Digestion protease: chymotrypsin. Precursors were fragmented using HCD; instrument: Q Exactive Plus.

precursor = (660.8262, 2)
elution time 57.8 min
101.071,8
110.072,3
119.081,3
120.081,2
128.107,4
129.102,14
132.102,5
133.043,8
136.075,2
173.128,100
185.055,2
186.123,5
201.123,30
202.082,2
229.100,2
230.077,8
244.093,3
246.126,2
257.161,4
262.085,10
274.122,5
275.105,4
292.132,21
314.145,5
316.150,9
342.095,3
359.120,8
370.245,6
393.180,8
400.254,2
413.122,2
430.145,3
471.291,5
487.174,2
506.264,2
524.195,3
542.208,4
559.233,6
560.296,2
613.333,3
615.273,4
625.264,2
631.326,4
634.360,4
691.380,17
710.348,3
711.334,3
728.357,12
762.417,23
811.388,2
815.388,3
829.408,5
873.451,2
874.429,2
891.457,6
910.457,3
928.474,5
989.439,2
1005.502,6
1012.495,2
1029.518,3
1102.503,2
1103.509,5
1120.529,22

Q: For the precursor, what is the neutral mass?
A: Neutral mass = 2 × (m/z − 1.00728) = 1319.638 Da.

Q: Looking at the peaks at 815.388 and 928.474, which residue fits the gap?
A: The residue matching the gap of 113.086 is leucine or isoleucine (L/I), residue mass 113.084.

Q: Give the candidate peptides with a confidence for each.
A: TVDNEAGKITC[Carbamidomethyl]L
Estimated probability: 99%

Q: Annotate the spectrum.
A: y1 132.102; y2 292.132; y3 393.180; y4 506.264; y5 634.360; y6 691.380; y7 762.417; y8 891.457; y9 1005.502; y10 1120.529; b2 201.123; b3 316.150; b5 559.233; b8 815.388; b9 928.474; b10 1029.518; y2-H2O 274.122; y8-H2O 873.451; y8-NH3 874.429; y10-NH3 1103.509; b5-NH3 542.208; b9-H2O 910.457; b10-NH3 1012.495; a2 173.128; internal GK 186.123; internal DN-CO 202.082; internal DN 230.077; internal NE 244.093; internal AGK 257.161; internal TC[Carbamidomethyl] 262.085; internal DNE 359.120; internal AGKI 370.245; internal GKIT 400.254; immonium C(cam) 133.043

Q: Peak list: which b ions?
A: b2, b3, b5, b8, b9 and b10.